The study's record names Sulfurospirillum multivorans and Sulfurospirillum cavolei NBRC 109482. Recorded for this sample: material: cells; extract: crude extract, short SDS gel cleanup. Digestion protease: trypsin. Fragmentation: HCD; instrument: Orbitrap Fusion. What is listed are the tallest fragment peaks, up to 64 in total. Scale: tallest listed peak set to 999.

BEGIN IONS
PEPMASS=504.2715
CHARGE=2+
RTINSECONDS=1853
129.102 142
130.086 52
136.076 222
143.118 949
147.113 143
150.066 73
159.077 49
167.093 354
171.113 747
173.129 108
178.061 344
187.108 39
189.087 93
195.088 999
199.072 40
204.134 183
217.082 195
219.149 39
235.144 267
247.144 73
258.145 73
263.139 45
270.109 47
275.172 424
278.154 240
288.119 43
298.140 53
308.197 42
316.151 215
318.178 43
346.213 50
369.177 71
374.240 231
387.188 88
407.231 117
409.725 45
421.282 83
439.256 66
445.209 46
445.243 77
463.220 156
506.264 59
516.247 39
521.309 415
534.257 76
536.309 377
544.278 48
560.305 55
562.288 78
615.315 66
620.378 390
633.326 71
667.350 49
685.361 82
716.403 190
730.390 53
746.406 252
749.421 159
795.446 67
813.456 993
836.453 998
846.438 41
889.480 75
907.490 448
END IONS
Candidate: GHPPLIDMK (prob. 0.99)
Formula: C45H74N12O12S
Precursor mass error: +1.4 ppm
Intensity explained: 32%
Protein: Glycosyltransferase (SMUL_2093, A0AA86APP2)
Organism: Sulfurospirillum multivorans
Neutral mass: 1006.528 Da
Assigned peaks:
mz,ion
129.102,y(1)-H2O
130.086,y(1)-NH3
147.113,y(1)
167.093,a(2)
195.088,b(2)
278.154,y(2)
308.197,internal PPL
407.231,y(7)^2+
421.282,internal PPLI
439.256,internal PLID
506.264,y(4)
536.309,internal PPLID
667.350,internal PPLIDM
716.403,y(6)
730.390,b(7)
795.446,y(7)-H2O
813.456,y(7)
Probably co-isolated: VASEVFVAGK [z=2] - b(2) 171.113, y(2) 204.134, b(3) 258.145, y(3) 275.172, y(4) 374.240, b(4) 387.188, y(5) 521.309, y(6) 620.378, b(6) 633.326, y(7) 749.421, y(8) 836.453, y(9) 907.490